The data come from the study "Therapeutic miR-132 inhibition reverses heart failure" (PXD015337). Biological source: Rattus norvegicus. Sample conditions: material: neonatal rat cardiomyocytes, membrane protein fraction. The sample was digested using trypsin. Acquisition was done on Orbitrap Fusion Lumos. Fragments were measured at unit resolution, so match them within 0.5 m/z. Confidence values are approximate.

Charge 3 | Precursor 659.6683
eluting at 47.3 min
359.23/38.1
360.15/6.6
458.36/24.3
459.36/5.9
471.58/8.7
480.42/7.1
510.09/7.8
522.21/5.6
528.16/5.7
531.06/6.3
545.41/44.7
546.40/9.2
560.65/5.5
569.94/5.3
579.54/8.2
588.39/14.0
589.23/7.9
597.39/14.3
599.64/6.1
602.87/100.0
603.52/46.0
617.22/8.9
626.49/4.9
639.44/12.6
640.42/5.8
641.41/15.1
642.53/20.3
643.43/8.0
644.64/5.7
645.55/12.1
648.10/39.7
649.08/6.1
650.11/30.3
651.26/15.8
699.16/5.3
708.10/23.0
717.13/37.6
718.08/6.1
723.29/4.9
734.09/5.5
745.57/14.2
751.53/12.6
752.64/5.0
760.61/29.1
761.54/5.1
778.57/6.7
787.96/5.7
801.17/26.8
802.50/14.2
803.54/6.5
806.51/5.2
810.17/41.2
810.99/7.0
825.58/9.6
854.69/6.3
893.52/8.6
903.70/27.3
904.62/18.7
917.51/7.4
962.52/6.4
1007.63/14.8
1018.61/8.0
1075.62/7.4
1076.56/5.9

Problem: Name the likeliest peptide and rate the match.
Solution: {"QKEFDPTITDGSLSVPSR": "confident"}

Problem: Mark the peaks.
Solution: y3+ 359.23 | y3+ iso1 360.15 | y4+ 458.36 | y10++ 510.09 | b9++ 531.06 | y5+ 545.41 | y5+ iso1 546.40 | b10-H2O++ 579.54 | b10++ 588.39 | y6-NH3+ 641.41 | b13-H2O++ 708.10 | b13++ 717.13 | y7+ or b6+ 745.57 | b14-H2O++ 751.53 | b14++ 760.61 | b15-H2O++ 801.17 | y8+ 802.50 | y8+ iso1 803.54 | b15++ 810.17 | y9+ 917.51 | y10+ 1018.61